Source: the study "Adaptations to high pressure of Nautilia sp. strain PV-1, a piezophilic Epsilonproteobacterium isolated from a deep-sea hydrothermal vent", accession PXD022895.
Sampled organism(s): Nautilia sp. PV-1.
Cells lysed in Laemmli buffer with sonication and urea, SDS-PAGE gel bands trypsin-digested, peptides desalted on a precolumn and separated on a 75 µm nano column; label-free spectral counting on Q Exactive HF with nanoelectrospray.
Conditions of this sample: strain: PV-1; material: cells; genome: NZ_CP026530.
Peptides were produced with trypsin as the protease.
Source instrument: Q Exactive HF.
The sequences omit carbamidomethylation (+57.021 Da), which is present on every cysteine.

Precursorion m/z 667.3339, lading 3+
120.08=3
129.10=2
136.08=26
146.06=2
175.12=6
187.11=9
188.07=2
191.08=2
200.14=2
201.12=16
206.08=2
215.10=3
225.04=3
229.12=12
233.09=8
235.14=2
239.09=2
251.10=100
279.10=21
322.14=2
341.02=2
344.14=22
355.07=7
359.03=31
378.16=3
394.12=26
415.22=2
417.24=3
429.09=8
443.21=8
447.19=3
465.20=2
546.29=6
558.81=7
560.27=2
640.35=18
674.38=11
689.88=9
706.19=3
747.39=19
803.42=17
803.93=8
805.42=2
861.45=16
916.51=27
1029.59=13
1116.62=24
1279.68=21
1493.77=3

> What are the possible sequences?
  DYDIDVYSIIEKELER: 99%

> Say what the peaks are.
136.08 = immonium Y | 175.12 = y1+ | 187.11 = int DV-CO | 201.12 = int SI | 215.10 = int DV | 229.12 = int DI | 251.10 = a2+ | 279.10 = b2+ | 344.14 = int DID | 378.16 = int DVY | 394.12 = b3+ | 417.24 = y3+ | 443.21 = int DIDV | 465.20 = int DVYS | 546.29 = y4+ | 558.81 = y9++ | 640.35 = y10++ | 674.38 = y5+ | 689.88 = y11++ | 747.39 = y12++ | 803.42 = y6+ | 803.93 = y13++ | 861.45 = y14++ | 916.51 = y7+ | 1029.59 = y8+ | 1116.62 = y9+ | 1279.68 = y10+ | 1493.77 = y12+

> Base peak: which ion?
The peak at m/z 251.10 comes from a2+, that is, the first 2 residues (DY), charge 1+, minus CO.

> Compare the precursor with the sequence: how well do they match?
Calculated m/z 667.3335 implies an error of +0.6 ppm.

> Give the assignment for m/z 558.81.
m/z 558.81, ion y9++, the last 9 residues (SIIEKELER), charge 2+.